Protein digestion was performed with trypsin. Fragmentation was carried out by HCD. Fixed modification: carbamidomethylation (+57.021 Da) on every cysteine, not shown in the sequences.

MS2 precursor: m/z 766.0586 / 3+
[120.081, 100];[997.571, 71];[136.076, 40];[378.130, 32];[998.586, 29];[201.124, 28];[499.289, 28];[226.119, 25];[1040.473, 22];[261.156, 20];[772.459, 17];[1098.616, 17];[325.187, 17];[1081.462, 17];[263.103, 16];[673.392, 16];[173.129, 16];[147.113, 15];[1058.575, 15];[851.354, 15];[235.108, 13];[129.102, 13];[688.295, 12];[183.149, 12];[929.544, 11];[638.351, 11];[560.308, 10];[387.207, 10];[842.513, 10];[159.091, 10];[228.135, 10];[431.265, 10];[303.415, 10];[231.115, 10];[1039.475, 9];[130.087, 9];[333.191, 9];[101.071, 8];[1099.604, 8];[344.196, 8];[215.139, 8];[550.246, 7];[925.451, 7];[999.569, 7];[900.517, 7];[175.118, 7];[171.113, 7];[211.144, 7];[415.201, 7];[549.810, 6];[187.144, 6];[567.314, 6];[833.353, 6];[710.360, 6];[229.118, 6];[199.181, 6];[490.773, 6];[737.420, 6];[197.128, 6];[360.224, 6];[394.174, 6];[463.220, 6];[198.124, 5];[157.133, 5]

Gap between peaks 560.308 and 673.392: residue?
Delta = 113.084; match: leucine or isoleucine (L/I) (residue mass 113.084).

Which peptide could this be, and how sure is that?
1. M(ox)GPLSADYFTVTPQVLEAVGGK, 99%

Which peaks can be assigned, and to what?
imm. Q = 101.071 | imm. F = 120.081 | y(1)-H2O = 129.102 | y(1)-NH3 = 130.087 | imm. Y = 136.076 | y(1) = 147.113 | internal-AV = 171.113 | internal-LS-CO = 173.129 | internal-PL-CO = 183.149 | internal-PQ-CO = 198.124 | internal-LS = 201.124 | internal-PL = 211.144 | internal-PQ = 226.119 | internal-QV = 228.135 | y(3) = 261.156 | internal-PQV = 325.187 | y(4) = 360.224 | a(4) = 387.207 | b(4) = 415.201 | y(5) = 431.265 | y(10)-NH3²⁺ = 490.773 | y(10)²⁺ = 499.289 | y(11)²⁺ = 549.810 | y(6) = 560.308 | internal-PQVLE = 567.314 | internal-PQVLEA = 638.351 | y(7) = 673.392 | b(7) = 688.295 | y(8) = 772.459 | b(8)-H2O = 833.353 | b(8) = 851.354 | y(9) = 900.517 | y(10) = 997.571 | b(10)-H2O = 1081.462 | y(11) = 1098.616

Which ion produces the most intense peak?
At m/z 120.081: imm. F, corresponding to the immonium ion of phenylalanine.